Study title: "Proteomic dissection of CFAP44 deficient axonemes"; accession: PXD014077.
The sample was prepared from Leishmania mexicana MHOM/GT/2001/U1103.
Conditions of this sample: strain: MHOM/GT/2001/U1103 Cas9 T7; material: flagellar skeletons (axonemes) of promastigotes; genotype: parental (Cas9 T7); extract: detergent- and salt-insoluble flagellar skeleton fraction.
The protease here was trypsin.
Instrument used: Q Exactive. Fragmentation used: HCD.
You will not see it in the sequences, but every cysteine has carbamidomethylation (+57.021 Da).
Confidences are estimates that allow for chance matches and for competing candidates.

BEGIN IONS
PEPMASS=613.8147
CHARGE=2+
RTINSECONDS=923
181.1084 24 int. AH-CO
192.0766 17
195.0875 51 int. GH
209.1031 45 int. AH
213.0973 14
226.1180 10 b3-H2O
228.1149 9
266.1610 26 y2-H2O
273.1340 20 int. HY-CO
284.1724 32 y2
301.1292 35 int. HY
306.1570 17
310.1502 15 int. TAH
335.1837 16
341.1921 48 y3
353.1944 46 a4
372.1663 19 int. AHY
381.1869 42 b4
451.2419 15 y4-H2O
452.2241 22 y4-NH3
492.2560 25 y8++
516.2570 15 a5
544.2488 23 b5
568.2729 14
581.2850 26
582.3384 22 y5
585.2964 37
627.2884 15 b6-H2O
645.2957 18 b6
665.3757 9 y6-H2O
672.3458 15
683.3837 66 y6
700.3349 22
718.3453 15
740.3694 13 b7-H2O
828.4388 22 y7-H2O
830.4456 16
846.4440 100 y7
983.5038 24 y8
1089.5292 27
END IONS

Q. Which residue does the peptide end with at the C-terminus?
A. Lysine, i.e. K.

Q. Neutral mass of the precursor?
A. The m/z less the proton mass (1.00728), all multiplied by 2, is 1225.615 Da.

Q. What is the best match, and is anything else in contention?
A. ATAHYTIQGHK - 0.90

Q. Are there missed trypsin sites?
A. Missed cleavages: none.

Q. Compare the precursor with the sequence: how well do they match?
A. Theory gives m/z 613.8175; the error is then -4.5 ppm.

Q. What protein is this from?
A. Voltage-dependent anion-selective channel (LMXM_02_0460, E9AJK8), residues 95 to 105.